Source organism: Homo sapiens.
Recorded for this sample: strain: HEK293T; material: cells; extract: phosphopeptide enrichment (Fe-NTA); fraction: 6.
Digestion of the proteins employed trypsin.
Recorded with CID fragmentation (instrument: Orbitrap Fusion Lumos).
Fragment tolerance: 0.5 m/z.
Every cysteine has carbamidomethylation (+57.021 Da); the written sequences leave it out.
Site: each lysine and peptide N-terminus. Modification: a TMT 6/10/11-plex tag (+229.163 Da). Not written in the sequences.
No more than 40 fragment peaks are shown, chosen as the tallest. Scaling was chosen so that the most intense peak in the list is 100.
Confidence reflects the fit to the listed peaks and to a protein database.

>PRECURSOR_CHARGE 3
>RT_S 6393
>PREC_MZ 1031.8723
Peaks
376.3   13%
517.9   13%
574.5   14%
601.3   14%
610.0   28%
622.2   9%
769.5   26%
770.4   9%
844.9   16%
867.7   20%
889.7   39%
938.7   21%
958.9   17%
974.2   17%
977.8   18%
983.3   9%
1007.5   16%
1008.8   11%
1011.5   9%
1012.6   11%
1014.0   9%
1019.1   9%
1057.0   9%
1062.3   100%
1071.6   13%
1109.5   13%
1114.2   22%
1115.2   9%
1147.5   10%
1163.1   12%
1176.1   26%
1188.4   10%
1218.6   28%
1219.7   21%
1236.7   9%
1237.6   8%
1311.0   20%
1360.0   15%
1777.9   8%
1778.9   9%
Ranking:
#1 LQLHQQGLAPEEDNLS[+79.9663]EIFFVK - 0.99
Mods: phosphorylation on S16 | Chemical formula: C132[13C]8H220N31[15N]2O43P | Calculated mass: 3092.5989 Da | Precursor error: -1.3 ppm | Explained intensity: 57% | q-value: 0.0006 | Protein: Zinc finger homeobox protein 4 (ZFHX4, Q86UP3) | Species: Homo sapiens | Measured neutral mass: 3092.595 Da | Order not fixed by the main ion series: L1-Q6, P10-D13, N14-L15, E17-I18, F20-V21
Peak annotations: y1 376.3; b7++ 517.9; b8++ 574.5; b9++ 610.0; y3 622.2; y4 769.5; y4 iso1 770.4; b13++ 844.9; y13-H3PO4++ or y12++ 889.7; y13++ 938.7; b15++ 958.9; y14++ 974.2; b6 977.8; y6 1011.5; b18-H3PO4++ or y17-H2O++ 1114.2; b8 1147.5; b18++ 1163.1; b9 1218.6; b9 iso1 1219.7; b19++ 1236.7; b21-H3PO4++ 1311.0; b21++ 1360.0; y13-H3PO4 1777.9